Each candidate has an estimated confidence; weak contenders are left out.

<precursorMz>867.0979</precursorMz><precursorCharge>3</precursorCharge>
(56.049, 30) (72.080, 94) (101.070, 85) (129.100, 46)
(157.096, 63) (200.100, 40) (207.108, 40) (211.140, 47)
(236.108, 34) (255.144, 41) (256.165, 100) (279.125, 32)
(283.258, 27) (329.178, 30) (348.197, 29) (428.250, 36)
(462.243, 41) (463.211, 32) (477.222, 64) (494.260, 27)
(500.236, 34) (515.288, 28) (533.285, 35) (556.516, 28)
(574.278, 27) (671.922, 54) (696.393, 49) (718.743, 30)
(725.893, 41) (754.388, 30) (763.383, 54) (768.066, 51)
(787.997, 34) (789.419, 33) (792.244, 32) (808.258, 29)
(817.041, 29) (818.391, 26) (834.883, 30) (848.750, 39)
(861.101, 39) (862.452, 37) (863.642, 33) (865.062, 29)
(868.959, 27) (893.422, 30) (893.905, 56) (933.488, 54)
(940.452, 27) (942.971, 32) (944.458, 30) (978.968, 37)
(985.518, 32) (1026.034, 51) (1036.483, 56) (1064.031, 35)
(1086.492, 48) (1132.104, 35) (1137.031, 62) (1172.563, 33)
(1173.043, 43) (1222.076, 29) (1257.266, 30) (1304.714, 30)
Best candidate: GVVATTDAVEAC(+57.02)TGVNVAVMVGGFPR, carrying a sodium ion in place of a proton (+21.982 Da) at an undetermined site (0.40)
Fragment assignments: V immonium 72.080, a2 129.100, b2 157.096, y2-17 255.144, b3 256.165, b5 428.250, y5 533.285, y7 763.383, precursor-18(3+) 861.101, y8 862.452, y17(2+) 893.422, y9 933.488, y18(2+) 942.971, b11 1036.483, y21(2+) 1086.492, y22(2+) 1137.031, y23(2+) 1172.563, y24(2+) 1222.076

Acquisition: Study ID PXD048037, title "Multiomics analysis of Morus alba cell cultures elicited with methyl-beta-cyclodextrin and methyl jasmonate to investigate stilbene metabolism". The sample derives from Morus alba. Conditions of this sample: material: suspension culture cells; extract: total protein, phenol extraction, tryptic digest; treatment: control (unelicited); time: 72 h. The protease here was trypsin. The fragmentation method was CID, and the measurements were made on 6550 iFunnel Q-TOF LC/MS.